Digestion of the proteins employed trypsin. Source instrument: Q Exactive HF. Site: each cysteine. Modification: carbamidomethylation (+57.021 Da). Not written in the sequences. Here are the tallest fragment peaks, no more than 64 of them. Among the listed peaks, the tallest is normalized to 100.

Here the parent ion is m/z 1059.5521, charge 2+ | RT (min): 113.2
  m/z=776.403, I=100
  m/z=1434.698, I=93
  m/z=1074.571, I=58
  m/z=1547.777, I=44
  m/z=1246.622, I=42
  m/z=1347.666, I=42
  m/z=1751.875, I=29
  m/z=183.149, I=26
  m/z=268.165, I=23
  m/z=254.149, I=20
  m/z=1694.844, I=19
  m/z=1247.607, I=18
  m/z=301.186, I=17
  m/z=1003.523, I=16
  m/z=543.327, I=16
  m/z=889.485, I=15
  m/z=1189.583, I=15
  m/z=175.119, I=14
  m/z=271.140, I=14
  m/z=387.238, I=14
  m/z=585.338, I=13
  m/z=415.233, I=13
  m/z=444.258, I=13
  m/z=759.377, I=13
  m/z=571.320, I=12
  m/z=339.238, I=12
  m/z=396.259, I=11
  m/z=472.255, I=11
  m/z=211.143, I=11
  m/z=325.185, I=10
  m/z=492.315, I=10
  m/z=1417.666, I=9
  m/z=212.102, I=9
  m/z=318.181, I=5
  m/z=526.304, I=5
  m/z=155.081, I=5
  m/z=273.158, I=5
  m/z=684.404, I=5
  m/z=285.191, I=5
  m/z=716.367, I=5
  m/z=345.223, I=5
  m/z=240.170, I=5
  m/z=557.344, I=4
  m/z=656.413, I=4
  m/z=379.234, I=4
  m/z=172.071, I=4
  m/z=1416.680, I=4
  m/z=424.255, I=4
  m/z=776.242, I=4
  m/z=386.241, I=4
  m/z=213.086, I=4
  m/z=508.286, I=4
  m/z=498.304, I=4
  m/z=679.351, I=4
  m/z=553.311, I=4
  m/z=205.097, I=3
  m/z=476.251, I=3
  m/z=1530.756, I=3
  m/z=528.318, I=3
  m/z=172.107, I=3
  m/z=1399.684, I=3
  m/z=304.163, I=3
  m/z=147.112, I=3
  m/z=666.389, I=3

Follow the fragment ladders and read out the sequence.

The precursor at m/z 1059.5521, charge 2+, has a neutral mass of 2117.090 Da.

y series (read from the C-terminus; start 19.018, water plus a proton):
y1 175.119: +156.101 = R
y3 345.223: +170.104 = tentatively A + V, or G + L/I, order unknown
y4 508.286: +163.063 = Y
y6 679.351: +171.065 = tentatively G + N, order unknown
y7 776.403: +97.052 = P
y8 889.485: +113.082 = L/I
y9 1003.523: +114.038 = N
y10 1074.571: +71.048 = A
y11 1189.583: +115.012 = D
y12 1246.622: +57.039 = G
y13 1347.666: +101.044 = T
y14 1434.698: +87.032 = S
y15 1547.777: +113.079 = L/I
y16 1694.844: +147.067 = F
y17 1751.875: +57.031 = G
Taking the last y ion from MH+ leaves 366.22 = a gap of unknown composition

b series (read from the N-terminus; start 1.007, a proton):
b ion 254.149: +253.142 = tentatively P + R, order unknown
b ion 424.255: +170.106 = tentatively A + V, or G + L/I, order unknown
b ion 571.320: +147.065 = F
b ion 684.404: +113.084 = L/I

Across the two ladders, b 254.149 to the complement of y 1751.875: 113.08 = L/I

What the steps support is (253.142 Da)LGFLSTGDANLP(171.065 Da)Y(170.104 Da)R; they leave the rest open. Leu and Ile weigh the same, so both are written L.

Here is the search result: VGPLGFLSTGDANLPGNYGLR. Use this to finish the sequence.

253.142 = VGP (calculated 253.143)
171.065 = GN (calculated 171.064)
170.104 = GL (calculated 170.106)
Total: 2117.091 Da calculated, 2117.090 Da from the precursor.

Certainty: 99%
Peaks accounted for: y7 (776.40); y14 (1434.70); y10 (1074.57); y15 (1547.78); y12 (1246.62); y13 (1347.67); y17 (1751.88); int PL-28 (183.15); int GPL (268.17); b3 (254.15); y16 (1694.84); y12 13C (1247.61); y9 (1003.52); a6 (543.33); y8 (889.49); y11 (1189.58); y1 (175.12); int PLGF (415.23); y7-17 (759.38); b6 (571.32); a5 (396.26); int PL (211.14); int NLP (325.19); y14-17 (1417.67); int LGF (318.18); int GP (155.08); b7 (684.40); y3 (345.22); a7 (656.41); int GN (172.07); y14-18 (1416.68); b5 (424.26); y4 (508.29); y6 (679.35); b6-18 (553.31); int GF (205.10); y15-17 (1530.76); int PLGFL (528.32); b7-18 (666.39)